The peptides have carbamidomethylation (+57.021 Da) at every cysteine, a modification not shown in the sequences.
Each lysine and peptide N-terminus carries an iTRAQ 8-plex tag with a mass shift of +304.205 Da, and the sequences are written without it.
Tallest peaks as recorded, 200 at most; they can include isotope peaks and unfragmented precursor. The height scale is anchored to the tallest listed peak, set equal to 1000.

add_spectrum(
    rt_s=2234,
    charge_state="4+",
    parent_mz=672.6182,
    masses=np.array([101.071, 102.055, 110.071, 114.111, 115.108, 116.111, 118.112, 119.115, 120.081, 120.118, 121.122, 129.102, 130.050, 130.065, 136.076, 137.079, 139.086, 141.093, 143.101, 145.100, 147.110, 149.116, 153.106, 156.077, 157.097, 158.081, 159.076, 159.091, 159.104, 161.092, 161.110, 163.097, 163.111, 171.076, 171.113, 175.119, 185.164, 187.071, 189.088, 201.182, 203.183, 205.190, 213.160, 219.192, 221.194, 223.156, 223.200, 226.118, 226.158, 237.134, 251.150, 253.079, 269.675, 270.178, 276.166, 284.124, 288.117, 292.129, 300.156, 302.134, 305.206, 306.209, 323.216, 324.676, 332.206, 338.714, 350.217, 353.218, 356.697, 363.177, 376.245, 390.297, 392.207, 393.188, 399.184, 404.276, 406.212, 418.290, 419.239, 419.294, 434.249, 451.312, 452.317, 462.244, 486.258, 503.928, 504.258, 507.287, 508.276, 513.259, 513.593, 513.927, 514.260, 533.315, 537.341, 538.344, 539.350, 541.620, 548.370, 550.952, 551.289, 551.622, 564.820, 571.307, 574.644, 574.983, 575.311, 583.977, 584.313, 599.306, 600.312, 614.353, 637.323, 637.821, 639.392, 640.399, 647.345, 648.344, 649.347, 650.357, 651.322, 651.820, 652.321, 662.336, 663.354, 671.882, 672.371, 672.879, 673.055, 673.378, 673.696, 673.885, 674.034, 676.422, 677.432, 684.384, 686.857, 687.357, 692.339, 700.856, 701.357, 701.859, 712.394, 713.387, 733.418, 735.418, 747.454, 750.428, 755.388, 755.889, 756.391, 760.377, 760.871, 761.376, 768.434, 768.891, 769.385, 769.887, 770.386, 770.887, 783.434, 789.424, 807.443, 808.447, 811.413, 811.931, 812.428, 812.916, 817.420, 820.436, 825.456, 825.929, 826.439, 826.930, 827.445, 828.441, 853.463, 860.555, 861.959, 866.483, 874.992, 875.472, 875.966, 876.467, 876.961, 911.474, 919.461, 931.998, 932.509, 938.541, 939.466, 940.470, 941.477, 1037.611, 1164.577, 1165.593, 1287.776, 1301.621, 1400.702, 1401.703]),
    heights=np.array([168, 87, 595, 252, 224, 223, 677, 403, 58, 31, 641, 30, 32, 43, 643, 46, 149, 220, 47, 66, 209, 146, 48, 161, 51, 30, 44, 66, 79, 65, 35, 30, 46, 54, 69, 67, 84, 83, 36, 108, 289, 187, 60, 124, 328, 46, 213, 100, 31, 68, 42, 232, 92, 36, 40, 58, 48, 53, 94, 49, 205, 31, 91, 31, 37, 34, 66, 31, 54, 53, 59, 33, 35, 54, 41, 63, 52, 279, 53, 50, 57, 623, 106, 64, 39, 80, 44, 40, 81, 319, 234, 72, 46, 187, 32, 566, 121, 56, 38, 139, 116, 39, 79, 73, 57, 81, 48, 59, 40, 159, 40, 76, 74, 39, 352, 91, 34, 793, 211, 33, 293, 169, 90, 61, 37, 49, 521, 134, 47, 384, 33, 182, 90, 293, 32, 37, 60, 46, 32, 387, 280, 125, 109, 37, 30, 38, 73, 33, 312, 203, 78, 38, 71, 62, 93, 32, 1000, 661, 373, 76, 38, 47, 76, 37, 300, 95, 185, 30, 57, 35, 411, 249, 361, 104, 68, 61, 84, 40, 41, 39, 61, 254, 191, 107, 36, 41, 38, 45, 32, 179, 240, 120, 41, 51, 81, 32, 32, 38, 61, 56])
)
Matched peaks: 101.071 immonium Q, 102.055 immonium E, 110.071 immonium H, 114.111 tag reporter, 115.108 tag reporter, 116.111 tag reporter, 118.112 tag reporter, 119.115 tag reporter, 120.118 tag reporter, 121.122 tag reporter, 136.076 immonium Y, 137.079 immonium Y isotope, 159.076 int. GE-CO, 161.092 int. TS-CO, 171.076 int. TS-H2O, 171.113 int. IG, 185.164 int. IV-CO, 187.071 int. GE, 189.088 int. TS, 213.160 int. IV, 223.156 int. HI-CO, 226.118 int. QP, 226.158 y1^2, 237.134 int. HV, 251.150 int. HI, 269.675 y2^2, 270.178 int. VIG, 288.117 int. GET, 292.129 int. YQ, 300.156 int. IGE, 350.217 int. VHI, 363.177 int. PQH, 390.297 a1, 418.290 b1, 419.294 b1 isotope, 451.312 y1, 452.317 y1 isotope, 462.244 int. PQHV, 513.259 b10^3, 513.593 b10^3 isotope, 513.927 b10^3 2nd isotope, 514.260 b10^3 3rd isotope, 533.315 b2, 538.344 y2, 539.350 y2 isotope, 550.952 b11^3, 551.289 b11^3 isotope, 551.622 b11^3 2nd isotope, 583.977 b12^3, 584.313 b12^3 isotope, 639.392 y3, 640.399 y3 isotope, 648.344 b3, 649.347 b3 isotope, 651.322 b8^2, 651.820 b8^2 isotope, 652.321 b8^2 2nd isotope, 692.339 b9-NH3^2, 700.856 b9^2, 701.357 b9^2 isotope, 701.859 b9^2 2nd isotope, 750.428 y4-H2O, 760.377 b10-H2O^2, 760.871 b10-NH3^2, 761.376 b10-NH3^2 isotope, 768.434 y4, 769.385 b10^2, 769.887 b10^2 isotope, 770.386 b10^2 2nd isotope, 770.887 b10^2 3rd isotope, 807.443 y5-H2O, 808.447 y5-H2O isotope, 811.413 b4, 817.420 b11-NH3^2, 825.456 y5, 825.929 b11^2, 866.483 y13-NH3^2, 874.992 y13^2, 875.472 b12^2, 875.966 b12^2 isotope, 876.467 b12^2 2nd isotope, 911.474 a5, 931.998 b13^2, 938.541 y6, 939.466 b5, 940.470 b5 isotope, 941.477 b5 2nd isotope, 1037.611 y7, 1164.577 b7, 1301.621 b8, 1400.702 b9, 1401.703 b9 isotope
Match: IDDYQPQHVHIVIGETSK
Probability correct: 99%
Formula: C106[13C]14H191N31[15N]2O36; Precursor mass error: -3.8 ppm; Bond coverage: 16 of 17; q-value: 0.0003; Neutral mass: 2686.444 Da; Order not shown by the fragments: P6-Q7

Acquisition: The specimen is from Penaeus vannamei. Experimental condition: material: hepatopancreas; treatment: white spot syndrome virus infection; time: 12 h post infection. Protein digestion was performed with trypsin. The instrument in this experiment was Q Exactive HF.